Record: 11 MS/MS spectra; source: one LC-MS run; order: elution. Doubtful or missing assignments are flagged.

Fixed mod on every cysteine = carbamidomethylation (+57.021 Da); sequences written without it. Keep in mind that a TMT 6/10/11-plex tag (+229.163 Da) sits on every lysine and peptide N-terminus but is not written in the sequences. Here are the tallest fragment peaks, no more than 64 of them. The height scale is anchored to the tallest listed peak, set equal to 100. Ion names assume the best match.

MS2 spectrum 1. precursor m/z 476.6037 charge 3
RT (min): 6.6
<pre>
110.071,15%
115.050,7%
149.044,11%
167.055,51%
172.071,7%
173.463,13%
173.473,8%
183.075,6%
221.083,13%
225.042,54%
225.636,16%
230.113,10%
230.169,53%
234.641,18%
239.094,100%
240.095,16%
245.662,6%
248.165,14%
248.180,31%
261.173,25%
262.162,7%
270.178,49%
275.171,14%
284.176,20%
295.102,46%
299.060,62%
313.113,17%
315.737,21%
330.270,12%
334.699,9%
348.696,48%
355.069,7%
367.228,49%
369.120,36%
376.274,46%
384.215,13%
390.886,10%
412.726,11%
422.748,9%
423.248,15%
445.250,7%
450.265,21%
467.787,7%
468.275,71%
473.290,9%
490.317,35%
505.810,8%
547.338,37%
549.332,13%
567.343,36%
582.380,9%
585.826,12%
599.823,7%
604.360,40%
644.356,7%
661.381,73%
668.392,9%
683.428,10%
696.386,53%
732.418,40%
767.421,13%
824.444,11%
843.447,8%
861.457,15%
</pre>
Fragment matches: 376.27 = y1, 490.32 = y2, 245.66 = y2 2+, 547.34 = y3, 604.36 = y4, 661.38 = y5, 732.42 = y6, 861.46 = y7, 367.23 = b1, 468.28 = b2, 234.64 = b2 2+, 567.34 = b3, 284.18 = b3 2+, 696.39 = b4, 348.70 = b4 2+, 767.42 = b5, 384.22 = b5 2+, 824.44 = b6, 412.73 = b6 2+, 473.29 = y2-NH3, 644.36 = y5-NH3, 843.45 = y7-H2O, 450.27 = b2-H2O, 225.64 = b2-H2O 2+, 549.33 = b3-H2O, 275.17 = b3-H2O 2+, 668.39 = a4, 115.05 = int(GG), 172.07 = int(GN), 110.07 = imm(H), 230.17 = cleaved tag
Assignment: HTVEAGGGNK
Certainty: 0.99
Explained intensity: 53%; Bond coverage: 9 of 9; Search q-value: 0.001; Source protein: Cytochrome c (CTHT_0002850, G0RZG2); Observed mass: 1426.789 Da; Order taken from the database: none

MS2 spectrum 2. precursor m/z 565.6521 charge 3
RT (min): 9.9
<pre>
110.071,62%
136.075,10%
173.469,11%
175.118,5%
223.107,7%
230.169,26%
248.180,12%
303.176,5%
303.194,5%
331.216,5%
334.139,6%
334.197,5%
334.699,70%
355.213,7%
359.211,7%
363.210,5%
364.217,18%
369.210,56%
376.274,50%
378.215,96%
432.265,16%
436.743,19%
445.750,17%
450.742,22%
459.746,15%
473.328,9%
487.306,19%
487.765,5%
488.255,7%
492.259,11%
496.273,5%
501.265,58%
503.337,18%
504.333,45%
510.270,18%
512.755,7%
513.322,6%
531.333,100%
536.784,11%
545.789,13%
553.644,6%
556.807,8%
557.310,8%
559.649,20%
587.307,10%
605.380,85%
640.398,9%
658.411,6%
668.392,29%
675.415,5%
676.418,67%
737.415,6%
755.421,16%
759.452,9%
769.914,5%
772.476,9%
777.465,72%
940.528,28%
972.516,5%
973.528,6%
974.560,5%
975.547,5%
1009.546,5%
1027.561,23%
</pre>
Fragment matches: 376.27 = y1, 504.33 = y2, 605.38 = y3, 303.19 = y3 2+, 676.42 = y4, 777.47 = y5, 940.53 = y6, 1027.56 = y7, 331.22 = b1, 432.27 = b2, 531.33 = b3, 668.39 = b4, 334.70 = b4 2+, 755.42 = b5, 378.22 = b5 2+, 459.75 = b6 2+, 510.27 = b7 2+, 545.79 = b8 2+, 487.31 = y2-NH3, 658.41 = y4-H2O, 759.45 = y5-H2O, 1009.55 = y7-H2O, 513.32 = b3-H2O, 737.42 = b5-H2O, 369.21 = b5-H2O 2+, 450.74 = b6-H2O 2+, 501.27 = b7-H2O 2+, 536.78 = b8-H2O 2+, 587.31 = b9-H2O 2+, 503.34 = a3, 640.40 = a4, 559.65 = prec-H2O 3+, 110.07 = imm(H), 136.08 = imm(Y), 230.17 = cleaved tag
Assignment: TTVHSYTATQK
Certainty: 0.99
Explained intensity: 83%; Bond coverage: 10 of 10; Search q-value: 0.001; Source protein: Glyceraldehyde-3-phosphate dehydrogenase (CTHT_0004880, G0RXZ8); Observed mass: 1693.934 Da; Order taken from the database: none

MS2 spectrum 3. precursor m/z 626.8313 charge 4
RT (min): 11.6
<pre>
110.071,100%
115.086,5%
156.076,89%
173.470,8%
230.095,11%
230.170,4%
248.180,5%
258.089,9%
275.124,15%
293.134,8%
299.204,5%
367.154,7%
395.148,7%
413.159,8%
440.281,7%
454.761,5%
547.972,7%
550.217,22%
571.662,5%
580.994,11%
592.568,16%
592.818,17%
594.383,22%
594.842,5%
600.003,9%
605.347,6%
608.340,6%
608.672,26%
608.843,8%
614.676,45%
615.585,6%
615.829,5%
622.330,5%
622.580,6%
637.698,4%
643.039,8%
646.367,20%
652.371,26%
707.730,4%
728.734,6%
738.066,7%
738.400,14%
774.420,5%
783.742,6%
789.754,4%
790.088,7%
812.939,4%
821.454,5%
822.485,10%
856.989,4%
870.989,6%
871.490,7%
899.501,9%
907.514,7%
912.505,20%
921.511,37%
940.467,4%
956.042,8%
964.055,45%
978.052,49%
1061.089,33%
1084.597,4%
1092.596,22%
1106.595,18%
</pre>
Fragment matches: 156.08 = y1, 293.13 = y2, 550.22 = y4, 940.47 = y17 2+, 454.76 = b7 2+, 821.45 = b14 2+, 547.97 = b14 3+, 870.99 = b15 2+, 580.99 = b15 3+, 921.51 = b16 2+, 614.68 = b16 3+, 978.05 = b17 2+, 652.37 = b17 3+, 1106.60 = b19 2+, 738.07 = b19 3+, 275.12 = y2-H2O, 440.28 = b2-NH3, 608.34 = b10-NH3 2+, 812.94 = b14-NH3 2+, 912.51 = b16-H2O 2+, 622.33 = prec-H2O 4+, 622.58 = prec-NH3 4+, 230.10 = int(PC-CO), 258.09 = int(PC), 395.15 = int(PCH), 110.07 = imm(H), 230.17 = cleaved tag, 608.84 = b10-NH3 2+ isotope, 738.40 = b19 3+ isotope, 871.49 = b15 2+ isotope
Assignment: RAPAPGEAPRPPNTVTIPCHH
Certainty: 0.85
Explained intensity: 61%; Bond coverage: 8 of 20; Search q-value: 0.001; Source protein: Putative woronin body protein (CTHT_0014000, G0S1L2); Observed mass: 2503.296 Da; Order taken from the database: R1-A4, P5-E7, A8-T14, P18-C19

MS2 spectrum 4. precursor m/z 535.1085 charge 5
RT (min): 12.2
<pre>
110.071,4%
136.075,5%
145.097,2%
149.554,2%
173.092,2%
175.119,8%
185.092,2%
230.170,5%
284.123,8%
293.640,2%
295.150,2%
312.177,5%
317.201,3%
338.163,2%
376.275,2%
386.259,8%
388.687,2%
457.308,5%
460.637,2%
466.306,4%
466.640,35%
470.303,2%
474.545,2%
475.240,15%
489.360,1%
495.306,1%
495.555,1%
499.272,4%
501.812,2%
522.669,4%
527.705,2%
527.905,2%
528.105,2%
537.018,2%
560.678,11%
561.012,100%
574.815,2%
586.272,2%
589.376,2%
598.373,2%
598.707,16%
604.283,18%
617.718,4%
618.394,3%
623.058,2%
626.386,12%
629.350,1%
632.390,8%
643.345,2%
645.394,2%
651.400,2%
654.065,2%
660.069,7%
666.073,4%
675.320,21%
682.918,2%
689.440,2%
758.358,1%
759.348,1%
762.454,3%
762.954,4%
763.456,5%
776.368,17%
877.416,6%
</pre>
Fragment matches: 175.12 = y1, 312.18 = y2, 475.24 = y3, 604.28 = y4, 675.32 = y5, 338.16 = y5 2+, 776.37 = y6, 388.69 = y6 2+, 877.42 = y7, 317.20 = b1, 386.26 = b3 2+, 470.30 = b5 2+, 466.64 = b7 3+, 522.67 = b9 3+, 561.01 = b10 3+, 598.71 = b11 3+, 632.39 = b12 3+, 666.07 = b13 3+, 295.15 = y2-NH3, 586.27 = y4-H2O, 293.64 = y4-H2O 2+, 758.36 = y6-H2O, 759.35 = y6-NH3, 145.10 = int(AT-CO), 173.09 = int(AT), 284.12 = int(PAD), 110.07 = imm(H), 136.08 = imm(Y), 230.17 = cleaved tag
Assignment: SPKPATKPADITTAEYHR with an M+1 precursor
Certainty: 0.99
Explained intensity: 74%; Bond coverage: 13 of 17; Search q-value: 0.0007; Source protein: ferroxidase (CTHT_0015430, G0S1Z8); Observed mass: 2670.506 Da (M+1 peak); Order taken from the database: P2-K3, P4-A5, T6-K7, P8-A9

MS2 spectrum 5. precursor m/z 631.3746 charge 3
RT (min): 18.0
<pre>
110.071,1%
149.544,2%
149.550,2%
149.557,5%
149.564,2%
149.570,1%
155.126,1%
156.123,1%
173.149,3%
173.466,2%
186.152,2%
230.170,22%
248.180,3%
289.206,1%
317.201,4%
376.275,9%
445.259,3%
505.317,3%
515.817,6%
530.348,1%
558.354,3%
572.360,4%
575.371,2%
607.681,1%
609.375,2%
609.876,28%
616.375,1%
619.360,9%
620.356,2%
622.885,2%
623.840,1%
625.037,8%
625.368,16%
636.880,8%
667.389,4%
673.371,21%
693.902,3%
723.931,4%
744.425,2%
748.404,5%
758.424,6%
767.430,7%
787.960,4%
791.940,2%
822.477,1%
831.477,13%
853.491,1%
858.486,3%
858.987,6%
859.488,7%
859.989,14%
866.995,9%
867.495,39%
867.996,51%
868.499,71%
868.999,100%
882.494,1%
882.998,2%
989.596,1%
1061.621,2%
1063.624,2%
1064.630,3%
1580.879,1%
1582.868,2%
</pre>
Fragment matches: 376.28 = y1, 505.32 = y2, 619.36 = y3, 748.40 = y4, 609.88 = y6 2+, 667.39 = y7 2+, 723.93 = y8 2+, 787.96 = y9 2+, 317.20 = b1, 445.26 = b2, 673.37 = b4, 515.82 = b5 2+, 572.36 = b6 2+, 636.88 = b7 2+, 693.90 = b8 2+, 758.42 = b9 2+, 289.21 = a1, 530.35 = a3, 625.04 = prec-H2O 3+, 625.37 = prec-NH3 3+, 230.17 = cleaved tag
Assignment: SQLDKLENEK with an M+1 precursor
Certainty: 0.99
Explained intensity: 31%; Bond coverage: 9 of 9; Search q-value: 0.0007; Source protein: Clavaminate synthase-like protein (CTHT_0054980, G0SBW0); Observed mass: 1891.102 Da (M+1 peak); Order taken from the database: none

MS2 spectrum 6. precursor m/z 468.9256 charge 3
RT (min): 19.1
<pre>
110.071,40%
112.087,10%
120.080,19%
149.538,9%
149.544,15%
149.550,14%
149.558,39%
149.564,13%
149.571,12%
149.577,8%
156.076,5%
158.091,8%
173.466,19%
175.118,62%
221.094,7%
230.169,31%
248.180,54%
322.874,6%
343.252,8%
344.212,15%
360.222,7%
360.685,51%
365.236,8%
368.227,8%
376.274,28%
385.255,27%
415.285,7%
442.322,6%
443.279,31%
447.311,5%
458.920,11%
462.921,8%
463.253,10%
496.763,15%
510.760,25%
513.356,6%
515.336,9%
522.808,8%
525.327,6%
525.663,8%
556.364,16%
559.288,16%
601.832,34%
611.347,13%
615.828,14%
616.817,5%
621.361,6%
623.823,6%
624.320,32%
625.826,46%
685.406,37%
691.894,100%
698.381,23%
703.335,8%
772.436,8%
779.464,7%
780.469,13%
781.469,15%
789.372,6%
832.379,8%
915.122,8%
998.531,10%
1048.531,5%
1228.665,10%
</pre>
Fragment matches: 175.12 = y1, 385.26 = y3, 360.69 = y6 2+, 344.21 = b1, 443.28 = b2, 556.36 = b3, 685.41 = b4, 772.44 = b5, 158.09 = y1-NH3, 368.23 = y3-NH3, 703.34 = y6-NH3, 832.38 = y7-NH3, 415.29 = a2, 462.92 = prec-H2O 3+, 463.25 = prec-NH3 3+, 112.09 = imm(R-NH3), 230.17 = cleaved tag
Assignment: NVLESPEPLR with a sodium ion in place of a proton (+21.982 Da); the site is not settled
Certainty: 0.90
Source protein: Putative golgi vesicle protein (CTHT_0032960, G0S5H3); Observed mass: 1403.755 Da

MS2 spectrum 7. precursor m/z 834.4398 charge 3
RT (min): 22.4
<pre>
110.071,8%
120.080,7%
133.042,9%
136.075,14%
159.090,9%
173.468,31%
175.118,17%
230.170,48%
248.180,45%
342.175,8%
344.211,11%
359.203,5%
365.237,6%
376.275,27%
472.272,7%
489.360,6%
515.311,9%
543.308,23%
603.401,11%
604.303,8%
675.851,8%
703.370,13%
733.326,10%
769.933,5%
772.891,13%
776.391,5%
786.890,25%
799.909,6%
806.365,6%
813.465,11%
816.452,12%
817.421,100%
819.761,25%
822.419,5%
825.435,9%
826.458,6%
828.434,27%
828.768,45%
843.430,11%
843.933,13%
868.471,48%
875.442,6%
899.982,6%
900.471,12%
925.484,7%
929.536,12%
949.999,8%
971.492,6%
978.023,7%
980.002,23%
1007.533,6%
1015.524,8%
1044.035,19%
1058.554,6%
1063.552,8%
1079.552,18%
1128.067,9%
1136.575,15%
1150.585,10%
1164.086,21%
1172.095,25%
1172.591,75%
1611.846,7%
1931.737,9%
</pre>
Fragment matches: no ion series assigned
Assignment: no peptide assigned
Observed mass: 2500.298 Da

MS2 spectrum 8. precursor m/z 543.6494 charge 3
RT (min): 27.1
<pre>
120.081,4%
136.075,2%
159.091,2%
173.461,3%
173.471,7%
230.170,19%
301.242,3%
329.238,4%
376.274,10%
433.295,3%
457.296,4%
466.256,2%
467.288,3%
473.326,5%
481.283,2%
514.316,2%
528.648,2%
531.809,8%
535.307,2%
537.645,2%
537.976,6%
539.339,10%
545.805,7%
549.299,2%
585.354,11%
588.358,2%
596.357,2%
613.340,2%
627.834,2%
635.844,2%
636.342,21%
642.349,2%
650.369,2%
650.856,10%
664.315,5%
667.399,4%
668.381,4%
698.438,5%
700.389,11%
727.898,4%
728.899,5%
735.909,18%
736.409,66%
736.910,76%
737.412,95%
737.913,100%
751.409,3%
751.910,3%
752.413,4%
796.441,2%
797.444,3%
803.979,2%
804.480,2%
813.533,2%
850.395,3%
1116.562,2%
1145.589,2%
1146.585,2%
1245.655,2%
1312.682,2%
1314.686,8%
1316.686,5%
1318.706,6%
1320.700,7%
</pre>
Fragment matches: no ion series assigned
Assignment: none found
Observed mass: 1627.926 Da

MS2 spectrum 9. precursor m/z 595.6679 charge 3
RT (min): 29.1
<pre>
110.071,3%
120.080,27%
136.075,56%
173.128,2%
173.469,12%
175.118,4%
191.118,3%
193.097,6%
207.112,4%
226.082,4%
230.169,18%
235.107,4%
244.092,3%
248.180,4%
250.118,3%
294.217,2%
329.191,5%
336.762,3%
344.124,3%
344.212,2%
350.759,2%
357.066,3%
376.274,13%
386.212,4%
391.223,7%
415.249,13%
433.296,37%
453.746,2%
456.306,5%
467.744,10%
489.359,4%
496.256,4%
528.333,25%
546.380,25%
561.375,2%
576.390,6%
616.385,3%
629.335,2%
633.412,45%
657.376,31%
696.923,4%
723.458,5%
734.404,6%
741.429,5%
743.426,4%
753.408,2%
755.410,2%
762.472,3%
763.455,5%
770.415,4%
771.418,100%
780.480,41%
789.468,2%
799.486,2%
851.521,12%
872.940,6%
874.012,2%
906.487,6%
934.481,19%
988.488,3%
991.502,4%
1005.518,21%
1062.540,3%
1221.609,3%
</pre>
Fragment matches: no ion series assigned
Assignment: not identified
Observed mass: 1783.982 Da

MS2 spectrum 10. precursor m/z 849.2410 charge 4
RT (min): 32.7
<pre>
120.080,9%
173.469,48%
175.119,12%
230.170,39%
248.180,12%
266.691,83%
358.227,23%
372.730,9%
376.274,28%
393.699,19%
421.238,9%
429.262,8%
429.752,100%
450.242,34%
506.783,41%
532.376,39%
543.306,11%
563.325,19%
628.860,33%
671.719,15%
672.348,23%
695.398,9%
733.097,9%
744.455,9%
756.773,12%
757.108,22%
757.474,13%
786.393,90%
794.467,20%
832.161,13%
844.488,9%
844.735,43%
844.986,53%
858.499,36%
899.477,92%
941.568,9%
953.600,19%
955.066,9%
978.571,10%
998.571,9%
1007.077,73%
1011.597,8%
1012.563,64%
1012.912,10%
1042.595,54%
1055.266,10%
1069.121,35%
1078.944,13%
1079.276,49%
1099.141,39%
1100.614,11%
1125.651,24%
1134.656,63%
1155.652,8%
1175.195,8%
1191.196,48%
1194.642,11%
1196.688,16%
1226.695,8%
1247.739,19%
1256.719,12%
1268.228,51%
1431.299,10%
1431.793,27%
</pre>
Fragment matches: 175.12 = y1, 532.38 = y2, 266.69 = y2 2+, 744.46 = y4, 372.73 = y4 2+, 858.50 = y5, 429.75 = y5 2+, 1256.72 = y9, 628.86 = y9 2+, 978.57 = y13 2+, 1007.08 = y14 2+, 671.72 = y14 3+, 1042.60 = y15 2+, 695.40 = y15 3+, 1099.14 = y16 2+, 733.10 = y16 3+, 1134.66 = y17 2+, 756.77 = y17 3+, 1191.20 = y18 2+, 794.47 = y18 3+, 1247.74 = y19 2+, 832.16 = y19 3+, 358.23 = b1, 429.26 = b2, 543.31 = b3, 672.35 = b4, 786.39 = b5, 899.48 = b6, 1012.56 = b7, 1125.65 = b8, 1196.69 = b9, 955.07 = b14 2+, 1069.12 = b16 2+, 1175.20 = b18 2+, 1268.23 = b20 2+, 1431.30 = b23 2+, 421.24 = y5-NH3 2+, 998.57 = y14-NH3 2+, 844.49 = prec-H2O 4+, 844.74 = prec-NH3 4+, 230.17 = cleaved tag, 757.11 = y17 3+ isotope, 844.99 = prec-NH3 4+ isotope, 1431.79 = b23 2+ isotope
Assignment: QANENIIIALAGNKLDLVADNPDKR with an M+1 precursor
Certainty: 0.99
Explained intensity: 79%; Bond coverage: 19 of 24; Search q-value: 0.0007; Source protein: GTP-binding protein ypt5 (CTHT_0073810, G0SHY4); Observed mass: 3392.935 Da (M+1 peak); Order taken from the database: N13-K14, L15-D16, L17-V18, A19-D20, P22-D23

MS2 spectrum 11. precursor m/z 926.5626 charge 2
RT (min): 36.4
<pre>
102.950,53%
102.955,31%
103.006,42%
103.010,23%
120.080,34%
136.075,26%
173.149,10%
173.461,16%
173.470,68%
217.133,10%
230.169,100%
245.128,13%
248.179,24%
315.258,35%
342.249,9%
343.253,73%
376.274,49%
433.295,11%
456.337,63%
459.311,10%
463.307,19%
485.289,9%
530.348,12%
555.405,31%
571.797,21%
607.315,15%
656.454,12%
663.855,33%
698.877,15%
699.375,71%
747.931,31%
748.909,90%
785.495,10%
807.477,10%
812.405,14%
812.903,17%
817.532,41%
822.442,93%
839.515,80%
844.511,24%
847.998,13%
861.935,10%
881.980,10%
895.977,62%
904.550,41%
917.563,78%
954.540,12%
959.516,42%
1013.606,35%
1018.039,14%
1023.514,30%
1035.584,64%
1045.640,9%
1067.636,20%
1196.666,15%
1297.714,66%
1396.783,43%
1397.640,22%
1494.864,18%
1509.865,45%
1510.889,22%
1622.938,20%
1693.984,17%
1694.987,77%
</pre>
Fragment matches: 376.27 = y1, 463.31 = y2, 817.53 = y5, 954.54 = y6, 1196.67 = y8, 1297.71 = y9, 1396.78 = y10, 1509.87 = y11, 343.25 = b1, 456.34 = b2, 555.41 = b3, 656.45 = b4, 785.50 = b5, 1035.58 = b7, 315.26 = a1, 230.17 = cleaved tag
Assignment: LLVTELDQLISK with a sodium ion in place of a proton (+21.982 Da) (unlocalised)
Certainty: 0.90
Source protein: Hedgehog receptor-like protein (CTHT_0043300, G0SAS3); Observed mass: 1851.111 Da

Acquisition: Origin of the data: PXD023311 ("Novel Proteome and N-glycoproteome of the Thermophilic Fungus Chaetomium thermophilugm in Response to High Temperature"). The sample was obtained from Thermochaetoides thermophila. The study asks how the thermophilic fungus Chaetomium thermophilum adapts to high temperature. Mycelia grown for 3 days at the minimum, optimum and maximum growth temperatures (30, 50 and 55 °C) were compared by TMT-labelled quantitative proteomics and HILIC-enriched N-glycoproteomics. Conditions of this sample: strain: CGMCC 3.17990; material: mycelium; medium: CCM medium; time: 3 days growth; temperature: 30, 50 and 55 °C mixed in one TMT set; fraction: 14. Digested with trypsin. How were the spectra acquired? On Q Exactive Plus, using HCD.